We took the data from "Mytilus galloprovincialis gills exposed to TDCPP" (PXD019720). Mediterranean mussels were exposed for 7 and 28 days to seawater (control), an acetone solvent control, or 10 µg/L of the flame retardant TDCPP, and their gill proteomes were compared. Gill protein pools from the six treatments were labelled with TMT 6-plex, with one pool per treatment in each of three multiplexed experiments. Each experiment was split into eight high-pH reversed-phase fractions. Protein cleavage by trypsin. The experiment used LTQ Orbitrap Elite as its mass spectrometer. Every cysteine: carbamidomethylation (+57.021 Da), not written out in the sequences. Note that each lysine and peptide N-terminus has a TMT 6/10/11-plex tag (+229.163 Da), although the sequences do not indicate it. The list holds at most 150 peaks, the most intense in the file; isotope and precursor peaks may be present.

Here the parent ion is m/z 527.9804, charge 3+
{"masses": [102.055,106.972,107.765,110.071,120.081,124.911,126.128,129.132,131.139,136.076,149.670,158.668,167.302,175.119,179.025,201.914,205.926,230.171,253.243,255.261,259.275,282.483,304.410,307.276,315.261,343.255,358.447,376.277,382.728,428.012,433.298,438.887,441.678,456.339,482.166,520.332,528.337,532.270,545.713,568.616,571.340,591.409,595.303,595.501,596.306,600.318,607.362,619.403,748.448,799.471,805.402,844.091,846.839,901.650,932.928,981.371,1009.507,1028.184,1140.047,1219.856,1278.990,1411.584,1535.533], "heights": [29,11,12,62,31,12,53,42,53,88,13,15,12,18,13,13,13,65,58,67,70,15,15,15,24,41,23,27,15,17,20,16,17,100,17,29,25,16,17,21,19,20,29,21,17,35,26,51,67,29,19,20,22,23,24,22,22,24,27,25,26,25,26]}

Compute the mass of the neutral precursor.
The value is 1580.919 Da, the product of (m/z − 1.00728) and 3.

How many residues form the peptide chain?
Peptide length = 10 residues.

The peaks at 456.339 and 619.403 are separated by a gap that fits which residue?
Measured gap 163.064 versus residue mass 163.063: a match to tyrosine (Y).

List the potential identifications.
LIYELNSSGK
Reliability: very strong, 99%

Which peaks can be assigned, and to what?
b2 456.339
immonium Y 136.076
b4 748.448
intact tag 230.171
reporter ion 126.128
reporter ion 131.139
b3 619.403
reporter ion 129.132
b1 343.255
y3 520.332
immonium E 102.055
y1 376.277
y4 607.362
a1 315.261
y2 433.298
a3 591.409

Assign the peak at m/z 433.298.
The m/z 433.298 peak is y2, meaning the last 2 residues (GK), charge 1+.

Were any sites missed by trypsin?
No, none.